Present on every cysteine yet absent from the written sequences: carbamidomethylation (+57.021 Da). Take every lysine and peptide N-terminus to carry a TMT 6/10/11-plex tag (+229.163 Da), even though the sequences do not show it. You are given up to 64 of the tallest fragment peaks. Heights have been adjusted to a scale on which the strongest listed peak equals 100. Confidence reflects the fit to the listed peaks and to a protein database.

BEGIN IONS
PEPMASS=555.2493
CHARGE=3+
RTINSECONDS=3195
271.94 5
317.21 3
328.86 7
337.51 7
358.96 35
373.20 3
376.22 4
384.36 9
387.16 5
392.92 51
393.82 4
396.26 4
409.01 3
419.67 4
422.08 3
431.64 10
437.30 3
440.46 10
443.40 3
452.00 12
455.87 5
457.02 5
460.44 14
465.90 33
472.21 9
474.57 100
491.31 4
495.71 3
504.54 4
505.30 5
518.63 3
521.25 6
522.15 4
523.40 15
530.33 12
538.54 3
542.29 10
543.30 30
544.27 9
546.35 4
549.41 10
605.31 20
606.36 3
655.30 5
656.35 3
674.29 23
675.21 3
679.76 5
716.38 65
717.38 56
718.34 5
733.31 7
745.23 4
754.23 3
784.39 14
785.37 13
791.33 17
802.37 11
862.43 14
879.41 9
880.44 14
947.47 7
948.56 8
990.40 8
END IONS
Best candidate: EMDWAQMACHR (99%)
Calculated mass: 1662.7268 Da
Precursor mass error: -0.4 ppm
Share of listed intensity explained: 23%
Protein match: Nonsense-mediated mRNA decay factor SMG5 (SMG5, Q9UPR3)
Location: 163-173
Protein's organism: Homo sapiens
Observed mass: 1662.726 Da
Stretches of unproven order: E1-D3, C9-R11
What each peak is:
y3: 472.21
y4: 543.30
y5: 674.29
y6: 802.37
y7++: 437.30
y8++: 530.33
b3: 605.31
b4: 791.33
b5: 862.43
b5++: 431.64
b6: 990.40
b6++: 495.71
precursor-H2O+++: 549.41
y4 13C: 544.27
b3 13C: 606.36
y5 13C: 675.21

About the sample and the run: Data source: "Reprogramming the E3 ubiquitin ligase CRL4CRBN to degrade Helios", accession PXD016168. Sample organism: Homo sapiens. The sample: run type: fraction series; strain: Jurkat; material: cells; health: T-cell acute lymphoblastic leukemia cell line; time: 4 hours; tmt channels: vehicle (DMSO) x3, ALV1 1 µM, ALV2 1 µM; fraction: 4. Protein digestion was performed with trypsin. MS instrument: Orbitrap Fusion Lumos | fragmentation: CID. Low-resolution MS/MS; allow 0.5 m/z on fragment masses.